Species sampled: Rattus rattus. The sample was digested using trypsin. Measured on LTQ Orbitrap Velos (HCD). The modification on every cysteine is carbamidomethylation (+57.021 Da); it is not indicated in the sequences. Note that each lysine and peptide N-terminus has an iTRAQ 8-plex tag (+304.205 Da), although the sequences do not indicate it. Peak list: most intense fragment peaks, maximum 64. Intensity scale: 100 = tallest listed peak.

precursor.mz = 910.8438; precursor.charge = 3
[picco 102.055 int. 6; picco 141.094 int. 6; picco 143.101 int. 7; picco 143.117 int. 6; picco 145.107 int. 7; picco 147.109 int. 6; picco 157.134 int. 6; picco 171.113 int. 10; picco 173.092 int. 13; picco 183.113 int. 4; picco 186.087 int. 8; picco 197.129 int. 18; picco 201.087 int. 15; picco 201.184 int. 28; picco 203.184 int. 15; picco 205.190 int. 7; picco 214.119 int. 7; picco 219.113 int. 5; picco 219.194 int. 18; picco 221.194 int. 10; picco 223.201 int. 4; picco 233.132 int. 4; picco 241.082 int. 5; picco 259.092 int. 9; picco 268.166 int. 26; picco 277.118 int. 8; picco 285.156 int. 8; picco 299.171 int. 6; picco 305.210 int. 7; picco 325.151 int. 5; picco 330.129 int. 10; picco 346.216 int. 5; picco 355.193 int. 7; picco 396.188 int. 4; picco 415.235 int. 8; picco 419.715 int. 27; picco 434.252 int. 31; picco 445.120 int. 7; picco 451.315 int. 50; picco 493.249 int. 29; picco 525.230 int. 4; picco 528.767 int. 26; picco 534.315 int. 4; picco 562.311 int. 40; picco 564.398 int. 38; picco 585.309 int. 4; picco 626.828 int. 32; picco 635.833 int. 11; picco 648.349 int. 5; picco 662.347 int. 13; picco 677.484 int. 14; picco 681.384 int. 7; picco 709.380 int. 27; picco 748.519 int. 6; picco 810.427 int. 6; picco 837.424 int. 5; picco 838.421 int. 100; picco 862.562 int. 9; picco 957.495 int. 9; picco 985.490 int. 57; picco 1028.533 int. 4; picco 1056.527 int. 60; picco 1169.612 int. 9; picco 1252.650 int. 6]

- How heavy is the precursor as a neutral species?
  The calculation (m/z − 1.00728) × 3 returns 2729.510 Da.

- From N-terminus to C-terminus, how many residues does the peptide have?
  Its length is 19 residues.

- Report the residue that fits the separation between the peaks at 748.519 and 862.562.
  That is a gap of 114.043, so it matches asparagine (N) (residue mass 114.043).

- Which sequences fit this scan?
  1. EQFEFALTAVAEEVNAILK (prob. 0.99)

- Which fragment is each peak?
  838.42 [b4+] | 1056.53 [b6+] | 985.49 [b5+] | 451.32 [y1+] | 562.31 [b2+] | 564.40 [y2+] | 434.25 [b1+] | 709.38 [b3+] | 201.09 [internal AE] | 677.48 [y3+] | 173.09 [internal TA] | 330.13 [internal AEE] | 171.11 [internal AV] | 259.09 [internal EE] | 862.56 [y5+] | 1169.61 [b7+] | 957.50 [a5+] | 277.12 [internal FE] | 186.09 [internal NA] | 285.16 [internal VNA] | 214.12 [internal VN] | 681.38 [a3+] | 305.21 [intact tag] | 748.52 [y4+] | 810.43 [a4+] | 299.17 [internal NAI] | 102.06 [Imm-E] | 143.12 [internal AV-CO] | 1252.65 [b8-H2O+] | 241.08 [internal EE-H2O] | 219.11 [internal FA] | 1028.53 [a6+] | 534.32 [a2+]

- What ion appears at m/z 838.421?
  m/z 838.421 corresponds to b4+, i.e. the first 4 residues (EQFE), charge 1+.